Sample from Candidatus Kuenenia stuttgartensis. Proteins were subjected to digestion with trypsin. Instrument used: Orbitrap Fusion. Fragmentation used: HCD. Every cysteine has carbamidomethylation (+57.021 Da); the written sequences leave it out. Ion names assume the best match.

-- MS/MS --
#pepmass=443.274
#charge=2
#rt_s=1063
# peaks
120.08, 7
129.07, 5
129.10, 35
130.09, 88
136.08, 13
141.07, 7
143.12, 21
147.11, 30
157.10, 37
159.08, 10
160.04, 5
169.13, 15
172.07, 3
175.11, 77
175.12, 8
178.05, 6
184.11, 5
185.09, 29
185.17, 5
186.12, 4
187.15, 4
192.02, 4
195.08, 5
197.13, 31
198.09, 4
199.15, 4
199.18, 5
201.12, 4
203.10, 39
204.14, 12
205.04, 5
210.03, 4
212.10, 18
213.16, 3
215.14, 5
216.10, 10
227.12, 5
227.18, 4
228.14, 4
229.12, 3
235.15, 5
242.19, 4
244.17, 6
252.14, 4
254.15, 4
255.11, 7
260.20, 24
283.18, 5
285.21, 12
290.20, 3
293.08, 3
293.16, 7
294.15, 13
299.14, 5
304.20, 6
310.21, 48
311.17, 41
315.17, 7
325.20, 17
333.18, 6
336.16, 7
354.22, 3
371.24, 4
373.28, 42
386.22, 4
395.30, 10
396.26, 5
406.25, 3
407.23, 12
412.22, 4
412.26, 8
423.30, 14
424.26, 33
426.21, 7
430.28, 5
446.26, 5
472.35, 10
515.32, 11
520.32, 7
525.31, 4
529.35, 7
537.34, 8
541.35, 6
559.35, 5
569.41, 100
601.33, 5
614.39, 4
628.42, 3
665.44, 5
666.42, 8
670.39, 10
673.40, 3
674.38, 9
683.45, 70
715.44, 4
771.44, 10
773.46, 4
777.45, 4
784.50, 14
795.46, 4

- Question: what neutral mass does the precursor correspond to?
  Take the m/z, subtract 1.00728, multiply what remains by 2, and you get 884.533 Da.

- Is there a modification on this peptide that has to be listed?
  No modifications to list.

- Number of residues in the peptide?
  8 amino acid residues.

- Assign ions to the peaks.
    147.11 y1 +K
  260.20 y2 +L
  373.28 y3 +L
  472.35 y4 +V
  569.41 y5 +P
  285.21 y5 2+
  683.45 y6 +N
  784.50 y7 +T
  203.10 b2 +TT
  129.10 y1-H2O
  130.09 y1-NH3
  242.19 y2-H2O
  666.42 y6-NH3
  185.09 b2-H2O
  299.14 b3-H2O
  175.11 a2
  169.13 internal PV-CO
  184.11 internal NP-CO
  185.17 internal VL-CO
  197.13 internal PV
  198.09 internal TN-H2O
  199.18 internal LL-CO
  212.10 internal NP
  213.16 internal VL
  216.10 internal TN
  227.18 internal LL
  310.21 internal PVL
  311.17 internal NPV
  412.22 internal TNPV
  423.30 internal PVLL
  424.26 internal NPVL

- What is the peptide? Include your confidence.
    TTNPVLLK (secure)

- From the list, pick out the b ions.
  b2.

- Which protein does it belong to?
  BatD (KsCSTR_19080, Q1Q2F8, Kuenenia stuttgartiensis), residues 277 to 284.